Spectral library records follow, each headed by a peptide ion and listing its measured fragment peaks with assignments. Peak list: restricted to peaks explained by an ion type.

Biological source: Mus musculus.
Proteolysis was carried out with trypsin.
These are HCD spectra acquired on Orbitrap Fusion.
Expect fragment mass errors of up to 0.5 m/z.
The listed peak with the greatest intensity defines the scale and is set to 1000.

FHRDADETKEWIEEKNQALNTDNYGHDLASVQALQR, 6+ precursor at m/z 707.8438
487.34|1000 y4
615.44|887 y5
1171.29|429 b19^2
416.30|372 y3
598.39|316 y5-17
616.39|307 y5+i
488.35|284 y4+i
765.07|252 b12^2
303.19|242 y2
175.16|179 y1
550.91|146 b9^2 or y10^2
742.43|138 b6
1148.21|129 b29^3
781.41|128 b19^3
1086.84|115 b27^3
417.27|114 y3+i
599.42|107 y5-17+i
286.15|100 y2-17
972.48|95 b8
597.46|88 y5-18
159.08|83 immonium W
208.75|72 y3^2
973.46|59 b8+i
157.14|52 y1-18
244.11|46 y4^2
136.13|45 immonium Y
436.36|40 b7^2
399.33|40 y3-17
308.17|37 y5^2
Estimated probability: 99%

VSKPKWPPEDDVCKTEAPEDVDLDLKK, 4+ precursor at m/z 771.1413
129.12|1000 y1-18
786.38|574 y21^3
923.27|467 y24^3
586.44|418 y10^2
956.22|393 b17^2
732.37|371 b13-18^2
1178.84|353 y21^2
412.33|335 b4 or b7^2
1130.35|327 y20^2
1171.62|299 y10
731.46|282 y6
1126.79|213 b20^2
1172.63|205 y10+i
616.42|171 y5
1017.30|155 y18^2
159.13|145 immonium W
187.12|140 b2
1074.61|139 y9
690.16|139 b12^2
147.10|135 y1
848.42|133 y22^3
388.28|129 y3
415.87|125 y7^2
830.52|120 y7
1075.79|101 y9+i
1271.83|96 y22^2
503.30|91 y4
473.22|88 y8^2
315.14|79 b3
670.07|77 b18^3
568.91|75 y15^3
275.10|73 y2
298.28|65 b3-17
1242.62|64 y11
Estimated probability: 99%